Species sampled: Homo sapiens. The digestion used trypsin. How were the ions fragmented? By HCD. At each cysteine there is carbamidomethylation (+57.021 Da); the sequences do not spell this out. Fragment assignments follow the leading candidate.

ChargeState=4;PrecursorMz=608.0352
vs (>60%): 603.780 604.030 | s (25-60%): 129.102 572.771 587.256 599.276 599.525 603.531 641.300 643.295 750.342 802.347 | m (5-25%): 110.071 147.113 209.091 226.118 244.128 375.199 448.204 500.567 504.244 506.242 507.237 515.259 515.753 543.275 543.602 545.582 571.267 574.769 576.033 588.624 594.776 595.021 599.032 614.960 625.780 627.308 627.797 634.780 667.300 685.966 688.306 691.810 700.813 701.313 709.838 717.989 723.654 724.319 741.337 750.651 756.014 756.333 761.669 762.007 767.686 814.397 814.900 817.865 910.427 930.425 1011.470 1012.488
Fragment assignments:
immonium H 110.071
y1-H2O 129.102
y1 147.113
y2-NH3 244.128
y3 375.199
y12+++ 500.567
y4 504.244
y8++ 506.242
b12+++ 507.237
b8++ 515.259
y13+++ 543.275
b13+++ 545.582
b9++ 572.771
y9++ 574.769
b4 587.256
prec-H2O++++ 603.531
prec-NH3++++ 603.780
prec-NH3++++ M+1 604.030
y15+++ 614.960
y10-NH3++ 634.780
b10++ 641.300
y10++ 643.295
y5 667.300
b5 688.306
y11-H2O++ 691.810
y11++ 700.813
b11-NH3++ 701.313
b11++ 709.838
b17+++ 723.654
y12-H2O++ 741.337
y12++ 750.342
b18+++ 761.669
b18+++ M+1 762.007
b6 802.347
y13++ 814.397
y13++ M+1 814.900
b13++ 817.865
y7 910.427
b7 930.425
y8 1011.470
b8-NH3 1012.488
ID: ERWDTNKVDHHTDKYENNK (confident, 99%)
Precursor mass error: -1.6 ppm
Bonds covered: 15 of 18
From protein: Coagulation factor XIII A chain (F13A1, P00488)
Organism: Homo sapiens